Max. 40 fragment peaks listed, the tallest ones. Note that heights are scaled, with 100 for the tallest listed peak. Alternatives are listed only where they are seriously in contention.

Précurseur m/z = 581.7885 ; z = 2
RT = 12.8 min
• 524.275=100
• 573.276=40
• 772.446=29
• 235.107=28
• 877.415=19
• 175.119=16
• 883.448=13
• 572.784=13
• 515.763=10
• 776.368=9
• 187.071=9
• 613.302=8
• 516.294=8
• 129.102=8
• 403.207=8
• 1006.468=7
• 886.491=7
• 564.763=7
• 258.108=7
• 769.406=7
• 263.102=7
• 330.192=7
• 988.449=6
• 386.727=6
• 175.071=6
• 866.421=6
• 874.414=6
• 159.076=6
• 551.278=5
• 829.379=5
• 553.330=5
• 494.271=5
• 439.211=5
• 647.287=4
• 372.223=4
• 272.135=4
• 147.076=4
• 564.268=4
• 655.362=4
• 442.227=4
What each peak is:
y1	175.119
a2	235.107
b2	263.102
y2-NH3	272.135
y3	403.207
y7-NH3^2+	442.227
y8-NH3^2+	515.763
y4	516.294
y8^2+	524.275
parent-H2O^2+	572.784
parent-NH3^2+	573.276
b5	647.287
y5-NH3	655.362
y6-NH3	769.406
b7	874.414
y7-NH3	883.448
b8	988.449
Suggested sequence: DFNNRLNNR [99%]
Modifications: none; Chemical formula: C47H75N19O16; Error: -1.3 ppm; Bond coverage: 6 of 8; Source protein: Mitochondrial disaggregase (CLPB, Q9H078); Taxon: Homo sapiens; Neutral mass: 1161.562 Da

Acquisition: The sample originates from Homo sapiens. The sample: strain: LP-1; material: cell line MHC class I immunopeptides; extract: 50% acetonitrile C18 elution. Sample preparation did not include digestion with a protease. Which instrument and fragmentation? Q Exactive and HCD.